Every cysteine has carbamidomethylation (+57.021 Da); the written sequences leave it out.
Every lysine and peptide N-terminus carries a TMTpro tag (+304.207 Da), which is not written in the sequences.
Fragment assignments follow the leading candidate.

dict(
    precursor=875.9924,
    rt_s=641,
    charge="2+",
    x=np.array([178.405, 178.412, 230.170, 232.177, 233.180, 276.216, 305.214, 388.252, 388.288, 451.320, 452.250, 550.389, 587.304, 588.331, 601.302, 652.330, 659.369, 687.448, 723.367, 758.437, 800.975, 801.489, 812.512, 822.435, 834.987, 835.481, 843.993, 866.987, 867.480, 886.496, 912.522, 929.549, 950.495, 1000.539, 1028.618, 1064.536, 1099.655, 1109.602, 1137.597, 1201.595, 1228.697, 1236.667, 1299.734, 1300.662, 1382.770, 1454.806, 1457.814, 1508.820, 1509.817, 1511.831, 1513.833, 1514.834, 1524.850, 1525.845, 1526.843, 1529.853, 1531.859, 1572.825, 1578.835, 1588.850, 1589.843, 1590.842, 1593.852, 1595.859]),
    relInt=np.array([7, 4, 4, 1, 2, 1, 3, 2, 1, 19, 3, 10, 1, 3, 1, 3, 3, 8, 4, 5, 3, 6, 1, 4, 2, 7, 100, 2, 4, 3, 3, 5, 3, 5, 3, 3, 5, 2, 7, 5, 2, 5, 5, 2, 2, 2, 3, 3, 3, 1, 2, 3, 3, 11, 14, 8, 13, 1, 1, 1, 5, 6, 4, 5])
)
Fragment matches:
y1: 451.320
y2: 550.389
y3: 687.448
y4: 801.489
y5: 929.549
y6: 1028.618
y7: 1099.655
y8: 1228.697
y9: 1299.734
b1: 452.250
b3: 652.330
b4: 723.367
b5: 822.435
b6: 950.495
b7: 1064.536
b8: 1201.595
b8^2: 601.302
b9: 1300.662
y5-17: 912.522
b3-64: 588.331
b4-64: 659.369
b5-64: 758.437
b6-64: 886.496
b7-64: 1000.539
b8-64: 1137.597
b9-64: 1236.667
parent-64^2: 843.993
parent-18^2: 866.987
parent-17^2: 867.480
tag ion: 305.214
Call: M[Oxidation]AEAVQNHVK
ID confidence: 99%
Other contenders: none
PTMs: oxidation on M1; Formula: C63[13C]14H129N17[15N]4O22S; Precursor error: +0.5 ppm; Cleavages seen: 9 of 9; Measured neutral mass: 1749.970 Da

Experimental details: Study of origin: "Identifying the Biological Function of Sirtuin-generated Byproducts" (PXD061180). Sample from Homo sapiens. Sample conditions: strain: HCT116; material: cell lysate; extract: soluble fraction after 48-58 °C heat gradient; multiplexed treatments: water control, O-acetyl-ADP-ribose, ADP-ribose, nicotinamide, NAD, AMP (1 mM each). Proteolysis was carried out with trypsin. Note that the data were acquired on Orbitrap Fusion Lumos with HCD fragmentation.